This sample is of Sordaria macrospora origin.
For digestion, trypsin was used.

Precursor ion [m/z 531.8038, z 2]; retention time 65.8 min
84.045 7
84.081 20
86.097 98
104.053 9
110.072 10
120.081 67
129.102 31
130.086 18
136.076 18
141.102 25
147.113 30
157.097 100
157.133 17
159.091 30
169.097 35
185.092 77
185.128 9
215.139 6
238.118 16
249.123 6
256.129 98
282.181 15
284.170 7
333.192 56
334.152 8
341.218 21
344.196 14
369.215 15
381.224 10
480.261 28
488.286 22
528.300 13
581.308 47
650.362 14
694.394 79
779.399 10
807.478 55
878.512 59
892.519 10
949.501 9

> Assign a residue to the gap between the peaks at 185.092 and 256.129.
Observed 71.037, residue mass 71.037, matched to alanine (A).

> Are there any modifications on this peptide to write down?
No reportable modification.

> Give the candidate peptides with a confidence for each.
1. SPAIITFWK	secure

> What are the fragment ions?
84.081: immonium K-NH3, 86.097: immonium L/I, 120.081: immonium F, 129.102: y1-H2O, 130.086: y1-NH3, 141.102: int. PA-CO, 147.113: y1, 157.097: a2, 157.133: int. AI-CO, 159.091: immonium W, 169.097: int. PA, 185.092: b2, 185.128: int. AI, 215.139: int. IT, 238.118: b3-H2O, 249.123: int. TF, 256.129: b3, 282.181: int. PAI, 333.192: y2, 341.218: a4, 369.215: b4, 480.261: y3, 488.286: y8++, 581.308: y4, 694.394: y5, 807.478: y6, 878.512: y7

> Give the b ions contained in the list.
b2, b3 and b4.

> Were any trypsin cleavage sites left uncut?
No site was missed.

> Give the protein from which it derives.
DEAD/DEAH box helicase (SMACR_01134, A0A8S8ZM46), residues 567 to 575.